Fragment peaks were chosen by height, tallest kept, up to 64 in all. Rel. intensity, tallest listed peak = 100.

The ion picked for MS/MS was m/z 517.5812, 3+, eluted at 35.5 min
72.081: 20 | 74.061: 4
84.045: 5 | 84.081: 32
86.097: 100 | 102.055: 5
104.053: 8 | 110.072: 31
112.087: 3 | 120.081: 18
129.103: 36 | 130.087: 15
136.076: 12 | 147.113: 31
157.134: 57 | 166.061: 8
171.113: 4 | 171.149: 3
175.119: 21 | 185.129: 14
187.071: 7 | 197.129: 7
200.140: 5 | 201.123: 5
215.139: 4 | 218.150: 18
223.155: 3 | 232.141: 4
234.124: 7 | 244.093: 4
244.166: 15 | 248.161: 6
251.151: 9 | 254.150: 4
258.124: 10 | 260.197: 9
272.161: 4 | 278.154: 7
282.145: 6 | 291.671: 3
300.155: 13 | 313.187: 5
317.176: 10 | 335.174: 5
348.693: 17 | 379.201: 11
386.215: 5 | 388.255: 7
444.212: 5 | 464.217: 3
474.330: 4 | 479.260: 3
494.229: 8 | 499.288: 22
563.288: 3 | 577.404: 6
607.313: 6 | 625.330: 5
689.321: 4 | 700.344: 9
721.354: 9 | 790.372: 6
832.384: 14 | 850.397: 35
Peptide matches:
  LHNYHWHVEGMK [0.99]
Mods: none | Chemical formula: C71H99N21O17S | Precursor error: -2.0 ppm | Matched intensity: 44% | Backbone bonds with an ion: 7 of 11 | Order not fixed by the main ion series: L1-H2, N3-W6
Peak identities: 147.113: y1, 74.061: y1++, 278.154: y2, 335.174: y3, 464.217: y4, 563.288: y5, 282.145: y5++, 700.344: y6, 251.151: b2, 129.103: y1-H2O, 130.087: y1-NH3, 223.155: a2, 72.081: Imm-V, 84.045: Imm-E-H2O, 84.081: Imm-K-NH3, 86.097: Imm-L/I, 102.055: Imm-E, 104.053: Imm-M, 110.072: Imm-H, 136.076: Imm-Y
Further peaks fit a co-eluting peptide: AIENLDTMK (2+), giving 185.129: b2, 379.201: y3, 494.229: y4, 607.313: y5, 721.354: y6, 850.397: y7

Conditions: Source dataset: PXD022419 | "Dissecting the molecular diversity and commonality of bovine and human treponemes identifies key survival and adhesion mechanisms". Sample details: organism: Treponema phagedenis; material: cell pellet. For digestion, trypsin was used. Recorded on Q Exactive.